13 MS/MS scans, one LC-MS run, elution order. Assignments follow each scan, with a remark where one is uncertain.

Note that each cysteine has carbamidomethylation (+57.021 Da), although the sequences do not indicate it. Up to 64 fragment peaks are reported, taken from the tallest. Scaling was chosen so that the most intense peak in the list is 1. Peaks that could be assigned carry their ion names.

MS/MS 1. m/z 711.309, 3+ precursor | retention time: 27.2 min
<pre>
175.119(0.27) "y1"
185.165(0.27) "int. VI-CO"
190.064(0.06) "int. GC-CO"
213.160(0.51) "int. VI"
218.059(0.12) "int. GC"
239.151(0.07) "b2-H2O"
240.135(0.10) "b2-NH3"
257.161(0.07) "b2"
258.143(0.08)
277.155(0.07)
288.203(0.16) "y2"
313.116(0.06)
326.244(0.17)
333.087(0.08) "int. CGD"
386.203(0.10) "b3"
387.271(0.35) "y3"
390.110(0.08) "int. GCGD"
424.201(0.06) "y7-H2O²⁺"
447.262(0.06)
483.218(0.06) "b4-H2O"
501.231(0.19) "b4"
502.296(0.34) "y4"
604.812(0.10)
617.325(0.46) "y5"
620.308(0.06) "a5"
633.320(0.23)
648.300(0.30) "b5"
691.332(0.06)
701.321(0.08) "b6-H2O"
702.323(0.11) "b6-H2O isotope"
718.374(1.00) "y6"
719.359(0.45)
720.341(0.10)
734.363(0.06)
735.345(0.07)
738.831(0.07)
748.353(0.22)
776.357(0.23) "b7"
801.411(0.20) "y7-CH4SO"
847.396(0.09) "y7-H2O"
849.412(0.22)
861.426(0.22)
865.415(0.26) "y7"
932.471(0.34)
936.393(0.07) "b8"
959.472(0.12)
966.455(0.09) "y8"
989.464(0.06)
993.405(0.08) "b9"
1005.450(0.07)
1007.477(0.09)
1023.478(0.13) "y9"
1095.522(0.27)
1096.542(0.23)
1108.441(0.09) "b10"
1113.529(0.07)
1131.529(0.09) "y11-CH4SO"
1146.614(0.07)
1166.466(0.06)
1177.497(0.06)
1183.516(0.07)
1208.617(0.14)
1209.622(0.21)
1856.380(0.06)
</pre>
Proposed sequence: KQEDFAGCGDGTM(ox)TDDVIR selected as M+1
Posterior probability: 99%
Species: Pseudoramibacter alactolyticus
Precursor neutral mass: 2130.905 Da (M+1 peak)

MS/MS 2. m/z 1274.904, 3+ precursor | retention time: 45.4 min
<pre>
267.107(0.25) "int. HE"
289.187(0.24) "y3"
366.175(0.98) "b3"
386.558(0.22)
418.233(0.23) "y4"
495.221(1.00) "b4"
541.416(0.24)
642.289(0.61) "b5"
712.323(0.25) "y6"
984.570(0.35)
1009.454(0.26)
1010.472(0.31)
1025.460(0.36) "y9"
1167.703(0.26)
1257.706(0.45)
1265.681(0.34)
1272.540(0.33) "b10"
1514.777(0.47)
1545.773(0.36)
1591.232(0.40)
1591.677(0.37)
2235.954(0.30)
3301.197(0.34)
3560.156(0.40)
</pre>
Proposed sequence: DIHEFCEQNVVEQAKEYDKTGEFP(ox)AEMYEAAK selected as M+1
Posterior probability: 50%
Close rivals: DIHEFCEQNVVEQAKEYDKTGEFPAEM(ox)YEAAK selected as M+1 (confidence 35%)
Species: Pseudoramibacter alactolyticus
Precursor neutral mass: 3821.690 Da (M+1 peak)

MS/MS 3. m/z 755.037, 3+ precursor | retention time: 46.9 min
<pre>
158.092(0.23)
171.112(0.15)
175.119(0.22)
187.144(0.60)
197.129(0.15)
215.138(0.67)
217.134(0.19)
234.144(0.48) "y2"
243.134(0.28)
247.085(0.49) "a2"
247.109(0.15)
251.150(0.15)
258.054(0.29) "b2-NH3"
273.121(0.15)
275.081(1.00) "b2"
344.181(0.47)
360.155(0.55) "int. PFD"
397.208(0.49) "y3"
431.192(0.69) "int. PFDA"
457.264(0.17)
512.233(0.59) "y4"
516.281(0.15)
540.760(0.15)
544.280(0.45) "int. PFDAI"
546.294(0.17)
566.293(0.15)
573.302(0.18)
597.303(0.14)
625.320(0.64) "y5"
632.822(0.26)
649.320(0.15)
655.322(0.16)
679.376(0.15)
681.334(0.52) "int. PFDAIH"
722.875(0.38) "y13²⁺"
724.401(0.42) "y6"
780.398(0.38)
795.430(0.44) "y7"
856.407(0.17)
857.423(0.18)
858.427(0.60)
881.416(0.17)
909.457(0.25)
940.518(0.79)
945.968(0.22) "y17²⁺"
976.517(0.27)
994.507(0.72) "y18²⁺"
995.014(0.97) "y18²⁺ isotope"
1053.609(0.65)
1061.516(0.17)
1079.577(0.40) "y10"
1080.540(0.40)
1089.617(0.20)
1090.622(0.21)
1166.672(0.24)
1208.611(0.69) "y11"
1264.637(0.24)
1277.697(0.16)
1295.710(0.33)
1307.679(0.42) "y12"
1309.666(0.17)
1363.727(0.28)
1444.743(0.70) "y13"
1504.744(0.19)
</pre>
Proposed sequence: NCPFDAIHVEGNLAVIDYSK selected as M+1
Posterior probability: 99%
Species: Pseudoramibacter alactolyticus
Precursor neutral mass: 2262.089 Da (M+1 peak)

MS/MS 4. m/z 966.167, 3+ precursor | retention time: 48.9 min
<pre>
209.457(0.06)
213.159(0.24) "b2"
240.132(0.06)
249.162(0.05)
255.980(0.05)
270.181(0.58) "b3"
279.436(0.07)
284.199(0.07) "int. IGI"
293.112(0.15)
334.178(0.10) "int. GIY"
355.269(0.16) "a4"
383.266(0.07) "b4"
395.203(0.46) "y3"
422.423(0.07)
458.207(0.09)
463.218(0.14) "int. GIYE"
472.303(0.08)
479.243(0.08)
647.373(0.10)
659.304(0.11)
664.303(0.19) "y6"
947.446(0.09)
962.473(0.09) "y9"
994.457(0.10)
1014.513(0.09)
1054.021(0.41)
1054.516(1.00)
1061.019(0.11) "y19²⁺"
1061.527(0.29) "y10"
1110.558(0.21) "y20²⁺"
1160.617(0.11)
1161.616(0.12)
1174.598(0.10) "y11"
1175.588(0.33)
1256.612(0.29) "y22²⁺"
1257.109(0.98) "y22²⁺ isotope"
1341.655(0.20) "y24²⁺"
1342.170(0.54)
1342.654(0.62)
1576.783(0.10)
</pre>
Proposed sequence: VIGIYEVPAYENRTDLVNAIGPDGYR selected as M+2
Posterior probability: 85%
Species: Pseudoramibacter alactolyticus
Precursor neutral mass: 2895.479 Da (M+2 peak)

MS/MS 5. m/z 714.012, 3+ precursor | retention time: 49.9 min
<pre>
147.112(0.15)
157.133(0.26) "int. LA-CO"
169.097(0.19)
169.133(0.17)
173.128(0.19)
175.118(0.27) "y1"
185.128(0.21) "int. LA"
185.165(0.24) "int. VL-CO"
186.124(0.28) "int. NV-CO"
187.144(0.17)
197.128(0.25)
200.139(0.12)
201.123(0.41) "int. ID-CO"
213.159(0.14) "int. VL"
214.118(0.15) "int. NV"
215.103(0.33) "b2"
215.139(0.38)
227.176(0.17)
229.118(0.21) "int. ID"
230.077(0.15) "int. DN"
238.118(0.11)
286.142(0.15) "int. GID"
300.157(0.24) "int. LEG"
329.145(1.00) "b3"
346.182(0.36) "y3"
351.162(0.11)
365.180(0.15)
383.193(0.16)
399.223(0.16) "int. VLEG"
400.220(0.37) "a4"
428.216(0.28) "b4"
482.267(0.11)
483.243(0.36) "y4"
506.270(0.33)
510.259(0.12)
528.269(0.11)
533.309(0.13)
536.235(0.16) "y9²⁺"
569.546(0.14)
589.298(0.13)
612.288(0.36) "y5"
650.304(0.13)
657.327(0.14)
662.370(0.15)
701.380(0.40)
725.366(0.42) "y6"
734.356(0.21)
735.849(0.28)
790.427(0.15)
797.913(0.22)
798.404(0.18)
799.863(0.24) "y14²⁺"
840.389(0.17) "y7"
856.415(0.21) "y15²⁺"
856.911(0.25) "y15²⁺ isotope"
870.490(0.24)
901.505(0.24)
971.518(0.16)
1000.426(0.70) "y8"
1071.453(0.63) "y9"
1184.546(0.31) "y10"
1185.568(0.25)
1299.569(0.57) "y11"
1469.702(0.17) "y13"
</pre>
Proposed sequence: VDNVLEGIDLACDLEHGNR selected as M+1
Posterior probability: 99%
Species: Pseudoramibacter alactolyticus
Precursor neutral mass: 2139.014 Da (M+1 peak)

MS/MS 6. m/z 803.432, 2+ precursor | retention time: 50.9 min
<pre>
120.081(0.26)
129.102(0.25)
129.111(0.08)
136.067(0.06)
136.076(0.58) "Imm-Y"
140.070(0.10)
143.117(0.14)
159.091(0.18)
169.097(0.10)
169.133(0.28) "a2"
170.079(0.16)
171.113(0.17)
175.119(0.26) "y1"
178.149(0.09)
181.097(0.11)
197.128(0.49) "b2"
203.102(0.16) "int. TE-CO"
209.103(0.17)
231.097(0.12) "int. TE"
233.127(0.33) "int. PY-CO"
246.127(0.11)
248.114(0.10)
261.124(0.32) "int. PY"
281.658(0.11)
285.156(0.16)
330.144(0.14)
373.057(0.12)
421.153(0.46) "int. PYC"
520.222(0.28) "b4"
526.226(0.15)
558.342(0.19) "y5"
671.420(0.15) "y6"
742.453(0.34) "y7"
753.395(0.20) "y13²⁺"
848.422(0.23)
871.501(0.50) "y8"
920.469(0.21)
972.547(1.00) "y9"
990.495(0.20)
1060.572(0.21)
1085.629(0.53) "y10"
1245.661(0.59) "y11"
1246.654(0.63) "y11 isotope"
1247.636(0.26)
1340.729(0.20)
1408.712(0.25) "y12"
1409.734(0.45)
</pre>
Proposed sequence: VPYCITEALIQAAR selected as M+1
Posterior probability: 99%
Species: Pseudoramibacter alactolyticus
Precursor neutral mass: 1604.849 Da (M+1 peak)

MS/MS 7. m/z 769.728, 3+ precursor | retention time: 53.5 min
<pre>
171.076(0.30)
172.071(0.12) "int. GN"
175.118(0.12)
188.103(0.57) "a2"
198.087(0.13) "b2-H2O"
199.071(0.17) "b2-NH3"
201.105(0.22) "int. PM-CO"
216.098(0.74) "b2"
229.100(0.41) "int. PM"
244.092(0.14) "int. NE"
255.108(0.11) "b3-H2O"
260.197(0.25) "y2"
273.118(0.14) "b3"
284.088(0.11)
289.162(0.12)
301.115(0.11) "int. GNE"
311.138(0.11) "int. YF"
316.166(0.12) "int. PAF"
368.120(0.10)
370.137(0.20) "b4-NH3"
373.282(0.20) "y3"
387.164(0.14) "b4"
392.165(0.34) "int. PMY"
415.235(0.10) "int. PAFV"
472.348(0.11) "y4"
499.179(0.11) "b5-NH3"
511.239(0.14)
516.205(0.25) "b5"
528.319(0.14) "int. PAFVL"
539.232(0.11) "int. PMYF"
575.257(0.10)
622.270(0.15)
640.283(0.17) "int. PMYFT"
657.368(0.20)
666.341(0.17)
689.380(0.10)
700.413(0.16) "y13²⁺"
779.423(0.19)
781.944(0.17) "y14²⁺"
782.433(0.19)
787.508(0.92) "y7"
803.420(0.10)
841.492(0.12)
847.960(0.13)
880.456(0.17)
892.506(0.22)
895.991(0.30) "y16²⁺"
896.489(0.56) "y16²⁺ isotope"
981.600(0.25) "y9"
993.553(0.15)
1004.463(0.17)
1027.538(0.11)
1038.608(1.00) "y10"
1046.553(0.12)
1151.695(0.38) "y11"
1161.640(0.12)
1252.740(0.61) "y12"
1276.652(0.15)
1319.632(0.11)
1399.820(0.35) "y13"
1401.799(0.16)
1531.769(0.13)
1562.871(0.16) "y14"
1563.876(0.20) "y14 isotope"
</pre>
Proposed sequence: NTGNEPMYFTIGGHPAFVLLK selected as M+1
Posterior probability: 99%
Species: Pseudoramibacter alactolyticus
Precursor neutral mass: 2306.162 Da (M+1 peak)

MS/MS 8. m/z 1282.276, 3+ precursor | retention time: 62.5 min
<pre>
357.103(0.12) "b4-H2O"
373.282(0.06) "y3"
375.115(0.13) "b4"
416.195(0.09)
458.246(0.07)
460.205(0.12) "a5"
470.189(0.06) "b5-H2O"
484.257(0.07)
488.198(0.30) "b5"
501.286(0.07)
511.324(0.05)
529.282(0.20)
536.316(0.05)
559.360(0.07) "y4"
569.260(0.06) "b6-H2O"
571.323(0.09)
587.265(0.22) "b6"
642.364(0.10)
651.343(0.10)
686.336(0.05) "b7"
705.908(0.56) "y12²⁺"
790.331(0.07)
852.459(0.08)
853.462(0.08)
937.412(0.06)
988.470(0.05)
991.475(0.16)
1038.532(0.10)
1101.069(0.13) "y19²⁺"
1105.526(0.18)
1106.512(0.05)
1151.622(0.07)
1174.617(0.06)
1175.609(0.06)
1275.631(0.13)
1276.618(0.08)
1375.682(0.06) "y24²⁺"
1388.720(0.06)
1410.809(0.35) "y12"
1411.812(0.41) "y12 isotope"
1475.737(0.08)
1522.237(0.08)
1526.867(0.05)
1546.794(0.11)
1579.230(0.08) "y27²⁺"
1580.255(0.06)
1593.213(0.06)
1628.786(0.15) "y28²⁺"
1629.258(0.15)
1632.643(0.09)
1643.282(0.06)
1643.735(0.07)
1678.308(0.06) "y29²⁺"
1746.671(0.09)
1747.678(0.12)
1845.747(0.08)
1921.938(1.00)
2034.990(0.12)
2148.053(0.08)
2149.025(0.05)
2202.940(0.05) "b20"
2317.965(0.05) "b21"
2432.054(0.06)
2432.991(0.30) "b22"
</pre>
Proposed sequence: DDSGLVVDYETEGDFPKYGN(deam)DDPRADEIAVWLLK selected as M+2
Posterior probability: 90%
Species: Pseudoramibacter alactolyticus
Precursor neutral mass: 3843.806 Da (M+2 peak)

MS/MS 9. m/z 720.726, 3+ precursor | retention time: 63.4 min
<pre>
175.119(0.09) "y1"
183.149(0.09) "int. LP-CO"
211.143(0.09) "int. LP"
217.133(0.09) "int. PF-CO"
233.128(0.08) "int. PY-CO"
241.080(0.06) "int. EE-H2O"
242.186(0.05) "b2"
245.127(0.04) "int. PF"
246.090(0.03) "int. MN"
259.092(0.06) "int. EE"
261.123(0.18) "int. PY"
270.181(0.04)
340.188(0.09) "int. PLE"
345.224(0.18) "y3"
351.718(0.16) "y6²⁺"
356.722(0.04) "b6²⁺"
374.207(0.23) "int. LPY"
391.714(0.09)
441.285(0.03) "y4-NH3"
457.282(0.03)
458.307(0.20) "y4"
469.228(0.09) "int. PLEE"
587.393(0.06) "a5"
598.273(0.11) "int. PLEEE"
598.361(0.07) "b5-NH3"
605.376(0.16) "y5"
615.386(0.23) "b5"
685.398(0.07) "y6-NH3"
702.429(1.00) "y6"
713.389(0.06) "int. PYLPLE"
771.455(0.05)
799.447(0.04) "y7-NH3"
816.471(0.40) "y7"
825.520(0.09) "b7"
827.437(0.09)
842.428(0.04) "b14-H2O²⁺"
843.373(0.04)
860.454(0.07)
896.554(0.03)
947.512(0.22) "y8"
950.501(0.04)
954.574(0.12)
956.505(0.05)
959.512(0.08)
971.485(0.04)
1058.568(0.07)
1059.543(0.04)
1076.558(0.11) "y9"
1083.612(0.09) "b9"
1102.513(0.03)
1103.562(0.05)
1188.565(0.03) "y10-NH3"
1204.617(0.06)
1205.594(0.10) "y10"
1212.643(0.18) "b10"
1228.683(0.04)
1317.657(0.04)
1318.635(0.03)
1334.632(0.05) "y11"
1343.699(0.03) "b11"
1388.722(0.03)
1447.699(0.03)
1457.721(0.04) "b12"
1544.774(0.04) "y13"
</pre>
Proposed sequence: KLPYLPLEEEMNPFLGLR selected as M+1
Posterior probability: 99%
Species: Pseudoramibacter alactolyticus
Precursor neutral mass: 2159.156 Da (M+1 peak)

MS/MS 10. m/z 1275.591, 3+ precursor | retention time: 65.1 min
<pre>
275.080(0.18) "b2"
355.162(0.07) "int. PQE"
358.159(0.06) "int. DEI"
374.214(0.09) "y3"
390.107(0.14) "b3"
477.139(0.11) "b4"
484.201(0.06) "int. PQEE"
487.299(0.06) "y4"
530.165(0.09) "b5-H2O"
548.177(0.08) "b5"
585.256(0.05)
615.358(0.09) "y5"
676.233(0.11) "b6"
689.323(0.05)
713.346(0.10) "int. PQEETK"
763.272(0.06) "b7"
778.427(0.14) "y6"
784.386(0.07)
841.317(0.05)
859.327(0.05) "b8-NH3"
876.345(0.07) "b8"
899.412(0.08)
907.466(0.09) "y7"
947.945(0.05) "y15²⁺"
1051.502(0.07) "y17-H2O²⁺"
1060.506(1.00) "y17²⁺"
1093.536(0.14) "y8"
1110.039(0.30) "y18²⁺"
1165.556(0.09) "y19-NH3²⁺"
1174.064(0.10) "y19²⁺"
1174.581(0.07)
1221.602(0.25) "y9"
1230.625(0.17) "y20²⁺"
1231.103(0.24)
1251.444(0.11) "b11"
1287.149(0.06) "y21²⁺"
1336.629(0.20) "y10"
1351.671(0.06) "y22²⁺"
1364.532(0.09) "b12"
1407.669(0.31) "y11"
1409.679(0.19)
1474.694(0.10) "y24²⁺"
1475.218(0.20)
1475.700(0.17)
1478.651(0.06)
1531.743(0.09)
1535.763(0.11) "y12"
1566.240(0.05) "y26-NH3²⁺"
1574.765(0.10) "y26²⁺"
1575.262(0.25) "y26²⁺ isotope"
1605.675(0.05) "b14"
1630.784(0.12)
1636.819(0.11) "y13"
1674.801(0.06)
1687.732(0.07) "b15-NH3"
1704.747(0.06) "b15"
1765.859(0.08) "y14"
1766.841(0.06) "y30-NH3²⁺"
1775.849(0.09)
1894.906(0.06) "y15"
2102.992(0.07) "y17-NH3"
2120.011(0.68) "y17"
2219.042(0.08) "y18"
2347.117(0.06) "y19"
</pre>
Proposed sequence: NCDSAQSLMDEILQVPQEETKADQWEYQIQAR selected as M+1
Posterior probability: 98%
Species: Pseudoramibacter alactolyticus
Precursor neutral mass: 3823.751 Da (M+1 peak)

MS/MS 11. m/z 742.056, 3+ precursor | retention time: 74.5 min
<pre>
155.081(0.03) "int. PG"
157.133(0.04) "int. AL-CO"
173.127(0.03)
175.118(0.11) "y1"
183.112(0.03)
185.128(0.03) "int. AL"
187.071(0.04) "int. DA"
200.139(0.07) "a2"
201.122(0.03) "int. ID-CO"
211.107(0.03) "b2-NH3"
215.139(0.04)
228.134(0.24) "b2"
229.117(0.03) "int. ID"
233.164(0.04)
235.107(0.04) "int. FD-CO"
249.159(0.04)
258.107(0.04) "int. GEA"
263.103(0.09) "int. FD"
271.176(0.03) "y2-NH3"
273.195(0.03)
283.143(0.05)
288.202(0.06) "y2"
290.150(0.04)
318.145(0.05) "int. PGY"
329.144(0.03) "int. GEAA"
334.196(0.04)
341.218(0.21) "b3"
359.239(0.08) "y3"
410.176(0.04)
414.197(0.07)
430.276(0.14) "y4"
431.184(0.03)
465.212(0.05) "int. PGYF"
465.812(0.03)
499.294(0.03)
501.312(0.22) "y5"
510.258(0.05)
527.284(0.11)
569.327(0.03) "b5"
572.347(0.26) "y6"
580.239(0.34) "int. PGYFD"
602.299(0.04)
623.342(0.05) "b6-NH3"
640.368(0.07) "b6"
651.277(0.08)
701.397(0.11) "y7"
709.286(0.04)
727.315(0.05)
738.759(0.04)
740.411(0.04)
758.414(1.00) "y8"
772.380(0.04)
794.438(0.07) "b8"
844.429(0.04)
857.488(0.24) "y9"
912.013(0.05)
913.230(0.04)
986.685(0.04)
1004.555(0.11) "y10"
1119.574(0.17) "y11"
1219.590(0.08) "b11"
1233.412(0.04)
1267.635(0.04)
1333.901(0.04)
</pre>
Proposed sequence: INLIDAPGYFDFVGEAAAALR selected as M+1
Posterior probability: 99%
Species: Pseudoramibacter alactolyticus
Precursor neutral mass: 2223.146 Da (M+1 peak)

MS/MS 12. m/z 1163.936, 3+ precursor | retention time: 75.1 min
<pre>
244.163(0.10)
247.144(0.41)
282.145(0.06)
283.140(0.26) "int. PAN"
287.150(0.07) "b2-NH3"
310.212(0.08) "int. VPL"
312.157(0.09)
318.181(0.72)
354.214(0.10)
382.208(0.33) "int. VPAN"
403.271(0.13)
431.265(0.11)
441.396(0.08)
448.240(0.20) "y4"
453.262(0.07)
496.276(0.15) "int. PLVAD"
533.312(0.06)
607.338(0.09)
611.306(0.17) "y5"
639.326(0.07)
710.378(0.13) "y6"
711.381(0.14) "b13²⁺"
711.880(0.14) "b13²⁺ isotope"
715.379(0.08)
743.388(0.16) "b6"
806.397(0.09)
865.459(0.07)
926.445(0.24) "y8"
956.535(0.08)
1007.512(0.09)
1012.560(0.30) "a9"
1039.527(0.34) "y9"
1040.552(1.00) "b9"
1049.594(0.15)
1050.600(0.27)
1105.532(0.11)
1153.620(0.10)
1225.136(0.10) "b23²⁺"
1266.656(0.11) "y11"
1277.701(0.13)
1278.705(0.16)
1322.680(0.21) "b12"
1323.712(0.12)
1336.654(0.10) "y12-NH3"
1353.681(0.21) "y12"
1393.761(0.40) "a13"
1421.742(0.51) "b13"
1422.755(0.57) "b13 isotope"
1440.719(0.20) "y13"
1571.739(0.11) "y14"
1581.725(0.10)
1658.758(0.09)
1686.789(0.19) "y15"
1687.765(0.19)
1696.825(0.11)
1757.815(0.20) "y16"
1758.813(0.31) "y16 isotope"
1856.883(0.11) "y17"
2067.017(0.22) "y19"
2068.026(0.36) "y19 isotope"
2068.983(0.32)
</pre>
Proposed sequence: FRPDNLPTVPANVPLVADMSSNILSEVYDVSK selected as M+2
Posterior probability: 99%
Species: Pseudoramibacter alactolyticus
Precursor neutral mass: 3488.786 Da (M+2 peak)

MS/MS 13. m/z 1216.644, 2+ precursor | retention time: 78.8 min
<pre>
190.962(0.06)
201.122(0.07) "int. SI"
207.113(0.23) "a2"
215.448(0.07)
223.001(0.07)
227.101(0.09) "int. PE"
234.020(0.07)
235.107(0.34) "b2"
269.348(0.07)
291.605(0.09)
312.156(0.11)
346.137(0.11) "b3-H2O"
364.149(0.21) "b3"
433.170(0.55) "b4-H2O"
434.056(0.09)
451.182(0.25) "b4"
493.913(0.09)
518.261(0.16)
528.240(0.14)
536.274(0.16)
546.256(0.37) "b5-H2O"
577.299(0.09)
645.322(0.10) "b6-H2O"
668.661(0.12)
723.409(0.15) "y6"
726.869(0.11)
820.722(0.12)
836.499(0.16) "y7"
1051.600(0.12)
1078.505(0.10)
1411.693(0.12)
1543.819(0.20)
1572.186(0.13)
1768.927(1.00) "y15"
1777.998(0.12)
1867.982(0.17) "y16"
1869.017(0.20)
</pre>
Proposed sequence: SFESIVPEYTIDTILSNYIVK selected as M+1
Posterior probability: 90%
Species: Pseudoramibacter alactolyticus
Precursor neutral mass: 2431.273 Da (M+1 peak)

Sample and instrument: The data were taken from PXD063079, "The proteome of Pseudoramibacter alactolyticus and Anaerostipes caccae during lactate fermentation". The study covers Anaerostipes caccae and Pseudoramibacter alactolyticus. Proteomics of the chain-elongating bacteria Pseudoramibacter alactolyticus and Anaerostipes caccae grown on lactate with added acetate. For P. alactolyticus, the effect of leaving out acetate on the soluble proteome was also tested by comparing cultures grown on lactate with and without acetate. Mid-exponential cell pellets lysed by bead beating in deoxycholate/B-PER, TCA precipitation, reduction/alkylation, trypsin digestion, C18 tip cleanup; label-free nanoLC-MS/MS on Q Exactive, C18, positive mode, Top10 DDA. Enzyme used for proteolysis: trypsin. The mass spectrometer used was Q Exactive, with HCD as the fragmentation method.